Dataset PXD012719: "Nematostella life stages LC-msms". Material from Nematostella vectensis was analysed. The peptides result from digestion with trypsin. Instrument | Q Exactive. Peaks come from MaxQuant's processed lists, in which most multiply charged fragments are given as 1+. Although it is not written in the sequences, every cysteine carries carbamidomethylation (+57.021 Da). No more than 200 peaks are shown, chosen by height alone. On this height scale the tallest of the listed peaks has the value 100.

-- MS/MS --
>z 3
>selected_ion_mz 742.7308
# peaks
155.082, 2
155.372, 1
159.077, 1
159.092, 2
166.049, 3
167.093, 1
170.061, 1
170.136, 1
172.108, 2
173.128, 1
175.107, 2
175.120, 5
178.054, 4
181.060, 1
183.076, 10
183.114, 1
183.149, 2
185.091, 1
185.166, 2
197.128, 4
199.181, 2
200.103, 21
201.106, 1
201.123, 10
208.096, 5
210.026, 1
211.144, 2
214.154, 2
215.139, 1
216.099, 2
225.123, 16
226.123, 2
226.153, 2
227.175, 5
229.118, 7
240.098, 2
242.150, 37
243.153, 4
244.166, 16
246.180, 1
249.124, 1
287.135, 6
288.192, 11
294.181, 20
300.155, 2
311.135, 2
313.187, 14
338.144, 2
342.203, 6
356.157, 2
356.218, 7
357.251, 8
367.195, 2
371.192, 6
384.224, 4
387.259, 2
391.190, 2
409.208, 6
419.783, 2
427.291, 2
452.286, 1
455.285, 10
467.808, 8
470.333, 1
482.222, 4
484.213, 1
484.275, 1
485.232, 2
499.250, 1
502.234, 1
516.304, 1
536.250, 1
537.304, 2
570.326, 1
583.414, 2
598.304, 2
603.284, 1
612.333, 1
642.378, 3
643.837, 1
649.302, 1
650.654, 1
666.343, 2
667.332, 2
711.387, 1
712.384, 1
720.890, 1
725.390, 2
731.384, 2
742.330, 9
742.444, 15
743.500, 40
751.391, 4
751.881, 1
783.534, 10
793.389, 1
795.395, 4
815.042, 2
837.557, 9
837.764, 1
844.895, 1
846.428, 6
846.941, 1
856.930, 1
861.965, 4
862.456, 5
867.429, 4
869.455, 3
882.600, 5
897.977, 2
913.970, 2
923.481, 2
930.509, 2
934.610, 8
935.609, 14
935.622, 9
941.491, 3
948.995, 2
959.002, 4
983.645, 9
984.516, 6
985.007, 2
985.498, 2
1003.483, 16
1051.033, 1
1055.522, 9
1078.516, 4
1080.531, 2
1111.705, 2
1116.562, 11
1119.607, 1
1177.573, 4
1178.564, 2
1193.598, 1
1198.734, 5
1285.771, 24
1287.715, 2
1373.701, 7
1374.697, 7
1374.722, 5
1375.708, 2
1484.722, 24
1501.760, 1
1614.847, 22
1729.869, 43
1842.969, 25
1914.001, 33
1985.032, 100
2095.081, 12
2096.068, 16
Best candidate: LQAALDLQSGILHAEEKDFK 99%
Elemental formula: C99H160N26O32; Precursor error: +0.6 ppm; Bonds covered: 15 of 19; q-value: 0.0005; Source protein: PCI domain-containing protein (NEMVEDRAFT_v1g219029, A7SXG5); Species: Nematostella vectensis; Observed mass: 2225.171 Da
Peak assignments: y18 1985.032, y15 1729.869, b2 242.150, y17 1914.001, y16 1842.969, y14 1614.847, int. QA 200.103, y2 294.181, y8 1003.483, y19-H2O M+1 2096.068, b2-NH3 225.123, b3 313.187, y19-H2O 2095.081, y9 1116.562, int. LD-CO 201.123, y12 1373.701, int. LD 229.118, y12 M+1 1374.697, int. AALD 371.192, y3 409.208, y18-NH3^2 984.516, int. LDL 342.203, int. IL 227.175, y13^2 751.391, b4 384.224, b2 M+1 243.153, y6 795.395, b4-NH3 367.195, int. QS 216.099, y17-NH3^2 948.995, a2 214.154, y5 666.343, int. IL-CO 199.181, y12 M+2 1375.708, int. ALD 300.155, int. HAE 338.144, y4 537.304, b9-NH3 923.481, int. QA-CO 172.108, y15-NH3^2 856.930, y11^2 643.837, int. QA M+1 201.106, y13 1501.760, b6 612.333